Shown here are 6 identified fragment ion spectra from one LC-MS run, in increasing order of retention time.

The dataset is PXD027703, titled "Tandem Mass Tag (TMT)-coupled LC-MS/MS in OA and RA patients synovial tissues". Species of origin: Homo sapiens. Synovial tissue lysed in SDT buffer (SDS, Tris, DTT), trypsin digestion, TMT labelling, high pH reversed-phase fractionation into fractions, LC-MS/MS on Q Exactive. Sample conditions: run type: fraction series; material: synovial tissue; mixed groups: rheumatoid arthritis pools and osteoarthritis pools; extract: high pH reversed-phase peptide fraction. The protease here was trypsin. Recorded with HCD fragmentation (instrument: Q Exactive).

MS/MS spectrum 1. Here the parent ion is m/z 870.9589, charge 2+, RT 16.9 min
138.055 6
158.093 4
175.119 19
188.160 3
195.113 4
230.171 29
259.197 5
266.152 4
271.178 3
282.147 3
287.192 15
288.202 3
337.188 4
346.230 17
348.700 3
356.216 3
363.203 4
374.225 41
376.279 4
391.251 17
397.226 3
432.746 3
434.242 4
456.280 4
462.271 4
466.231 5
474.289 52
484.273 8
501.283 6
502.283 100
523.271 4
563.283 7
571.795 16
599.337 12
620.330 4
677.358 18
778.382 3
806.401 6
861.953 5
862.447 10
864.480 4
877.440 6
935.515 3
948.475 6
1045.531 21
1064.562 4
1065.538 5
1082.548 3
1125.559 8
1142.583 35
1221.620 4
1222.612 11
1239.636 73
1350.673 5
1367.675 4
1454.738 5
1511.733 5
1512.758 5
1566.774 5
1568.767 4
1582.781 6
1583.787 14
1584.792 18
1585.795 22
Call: (+229.16)-GSQPPPAAESQSSLR
Assignment confidence: firm
Labelled peaks:
mz,ion
502.283,b3
1239.636,y12
474.289,a3
374.225,b2
1142.583,y11
230.171,intact tag
1045.531,y10
175.119,y1
677.358,y6
346.230,a2
571.795,y11++
287.192,b1
599.337,b4
1222.612,y12-NH3
862.447,p-NH3++
484.273,b3-H2O
1125.559,y11-NH3
563.283,y11-NH3++
877.440,y8
806.401,y7
948.475,y9
259.197,a1
861.953,p-H2O++
1350.673,y13-NH3
1454.738,y14
466.231,y9-NH3++
1064.562,b9
363.203,int(PPPA)
864.480,b7
158.093,y1-NH3
266.152,int(PPA)
523.271,y10++
337.188,int(PPAA)
434.242,int(PPPAA)
462.271,y4
1221.620,y12-H2O
195.113,int(PP)
271.178,y2-NH3
288.202,y2
356.216,b2-H2O
935.515,b8

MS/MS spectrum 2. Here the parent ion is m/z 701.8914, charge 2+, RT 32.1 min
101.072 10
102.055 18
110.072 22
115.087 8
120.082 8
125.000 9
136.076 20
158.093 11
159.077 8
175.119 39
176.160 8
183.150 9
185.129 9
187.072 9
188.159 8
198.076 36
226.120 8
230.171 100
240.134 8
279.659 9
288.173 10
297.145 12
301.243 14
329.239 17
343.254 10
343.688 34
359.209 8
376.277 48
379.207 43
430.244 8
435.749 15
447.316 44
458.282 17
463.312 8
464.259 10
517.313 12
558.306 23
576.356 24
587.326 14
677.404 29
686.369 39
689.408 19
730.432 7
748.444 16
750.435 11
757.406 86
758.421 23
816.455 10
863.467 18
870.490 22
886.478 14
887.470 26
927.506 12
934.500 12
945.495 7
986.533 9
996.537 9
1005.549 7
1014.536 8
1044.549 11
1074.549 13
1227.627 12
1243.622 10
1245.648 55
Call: (+229.16)-VEELGEASALR
Assignment confidence: firm
Labelled peaks:
mz,ion
230.171,intact tag
175.119,y1
102.055,Imm-E
458.282,b2
329.239,b1
886.478,b6
587.326,b3
301.243,a1
1074.549,y10
927.506,y9-H2O
517.313,y5
1044.549,b8
158.093,y1-NH3
816.455,y8
945.495,y9

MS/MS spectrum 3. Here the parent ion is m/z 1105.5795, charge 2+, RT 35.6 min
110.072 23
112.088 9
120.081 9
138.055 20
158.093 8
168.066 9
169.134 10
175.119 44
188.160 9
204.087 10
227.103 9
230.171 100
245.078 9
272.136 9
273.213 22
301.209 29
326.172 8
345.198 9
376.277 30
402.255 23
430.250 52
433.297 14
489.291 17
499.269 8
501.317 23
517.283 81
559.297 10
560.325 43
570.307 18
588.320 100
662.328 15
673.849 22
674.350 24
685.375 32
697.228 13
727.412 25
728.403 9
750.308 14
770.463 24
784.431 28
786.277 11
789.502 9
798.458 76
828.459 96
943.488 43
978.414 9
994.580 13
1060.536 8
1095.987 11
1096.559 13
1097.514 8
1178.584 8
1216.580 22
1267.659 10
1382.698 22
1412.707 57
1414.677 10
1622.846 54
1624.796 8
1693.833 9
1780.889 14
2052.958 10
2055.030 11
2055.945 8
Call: (+229.16)-AESAPLPVSADDTPEVLNR
Assignment confidence: firm
Labelled peaks:
mz,ion
230.171,intact tag
588.320,b4
828.459,y7
517.283,b3
798.458,b6
1412.707,y13
1622.846,y15
430.250,b2
175.119,y1
560.325,a4
943.488,y8
685.375,b5
301.209,b1
727.412,y6
770.463,a6
402.255,a2
501.317,y4
273.213,a1
1216.580,y11
1382.698,b12
570.307,b4-H2O
489.291,a3
994.580,b8
227.103,int(PE)
112.088,Imm-R-NH3
272.136,y2-NH3
499.269,b3-H2O
326.172,int(PEV)
158.093,y1-NH3

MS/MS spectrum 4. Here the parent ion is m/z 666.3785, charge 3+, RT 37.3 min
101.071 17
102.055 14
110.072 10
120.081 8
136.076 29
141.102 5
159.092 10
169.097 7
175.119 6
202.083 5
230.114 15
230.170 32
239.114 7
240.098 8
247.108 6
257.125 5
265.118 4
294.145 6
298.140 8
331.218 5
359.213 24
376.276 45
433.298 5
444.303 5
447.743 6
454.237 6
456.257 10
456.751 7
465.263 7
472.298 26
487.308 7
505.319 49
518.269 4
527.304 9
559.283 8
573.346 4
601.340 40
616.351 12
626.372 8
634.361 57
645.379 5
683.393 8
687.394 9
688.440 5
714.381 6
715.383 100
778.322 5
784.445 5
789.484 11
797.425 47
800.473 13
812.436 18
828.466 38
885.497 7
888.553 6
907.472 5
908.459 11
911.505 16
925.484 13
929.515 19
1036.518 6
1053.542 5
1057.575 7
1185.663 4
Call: (+229.16)-EPAVGEPAEVTTTVLVR
Assignment confidence: good
Labelled peaks:
mz,ion
230.170,intact tag
359.213,b1
812.436,b6
102.055,Imm-E
789.484,y7
527.304,b3
683.393,b5
626.372,b4
175.119,y1
888.553,y8
331.218,a1
688.440,y6
784.445,a6

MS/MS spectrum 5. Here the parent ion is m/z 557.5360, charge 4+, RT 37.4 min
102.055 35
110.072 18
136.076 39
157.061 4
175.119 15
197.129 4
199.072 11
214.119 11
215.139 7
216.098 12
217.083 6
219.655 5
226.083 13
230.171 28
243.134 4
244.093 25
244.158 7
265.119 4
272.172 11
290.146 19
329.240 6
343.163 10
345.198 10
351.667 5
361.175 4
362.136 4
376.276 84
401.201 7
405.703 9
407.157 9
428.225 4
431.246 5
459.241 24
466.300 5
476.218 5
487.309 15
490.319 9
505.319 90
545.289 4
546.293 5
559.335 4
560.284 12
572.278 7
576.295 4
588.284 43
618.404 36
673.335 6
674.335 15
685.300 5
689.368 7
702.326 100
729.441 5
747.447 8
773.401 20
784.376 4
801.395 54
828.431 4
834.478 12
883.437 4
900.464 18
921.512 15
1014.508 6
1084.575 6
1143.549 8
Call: (+229.16)-DNENVVNEYSSELEK(+229.16)
Assignment confidence: firm
Labelled peaks:
mz,ion
702.326,b4
505.319,y2
376.276,y1
801.395,b5
588.284,b3
136.076,Imm-Y
618.404,y3
102.055,Imm-E
230.171,intact tag
244.093,int(NE)
459.241,b2
773.401,a5
900.464,b6
674.335,a4
487.309,y2-H2O
921.512,y6
226.083,int(NE-H2O)
560.284,a3
216.098,int(NE-CO)
834.478,y5
199.072,int(SE-H2O)
214.119,int(NV)
345.198,b1
343.163,int(ENV)
407.157,int(NEY)
1143.549,b8
747.447,y4
244.158,y2-H2O++
215.139,int(EL-CO)
217.083,int(SE)
1084.575,y7
1014.508,b7
729.441,y4-H2O
431.246,a2
685.300,b4-NH3
243.134,int(EL)
784.376,b5-NH3
883.437,b6-NH3

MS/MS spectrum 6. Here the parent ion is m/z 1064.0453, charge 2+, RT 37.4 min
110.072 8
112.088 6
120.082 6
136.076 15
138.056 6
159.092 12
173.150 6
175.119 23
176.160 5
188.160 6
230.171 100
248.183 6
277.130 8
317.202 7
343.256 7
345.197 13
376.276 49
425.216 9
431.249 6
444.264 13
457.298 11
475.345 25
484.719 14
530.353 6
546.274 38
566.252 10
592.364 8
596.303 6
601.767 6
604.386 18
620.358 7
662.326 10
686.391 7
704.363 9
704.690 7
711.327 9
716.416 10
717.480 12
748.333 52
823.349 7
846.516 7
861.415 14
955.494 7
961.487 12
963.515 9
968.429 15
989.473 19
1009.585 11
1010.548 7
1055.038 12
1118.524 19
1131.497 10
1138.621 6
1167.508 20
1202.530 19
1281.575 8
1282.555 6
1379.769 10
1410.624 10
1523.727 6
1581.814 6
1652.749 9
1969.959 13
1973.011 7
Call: (+229.16)-SNDSDLQEYELEVK(+229.16)
Assignment confidence: firm
Labelled peaks:
mz,ion
230.171,intact tag
748.333,b5
376.276,y1
546.274,b3
475.345,y2
1118.524,b8
989.473,b7
604.386,y3
136.076,Imm-Y
861.415,b6
961.487,a7
1055.038,p-H2O++
717.480,y4
1009.585,y6
1410.624,b10
1379.769,y9
1652.749,b12
1281.575,b9
846.516,y5
317.202,b1
1523.727,b11
431.249,b2
1581.814,y11
1138.621,y7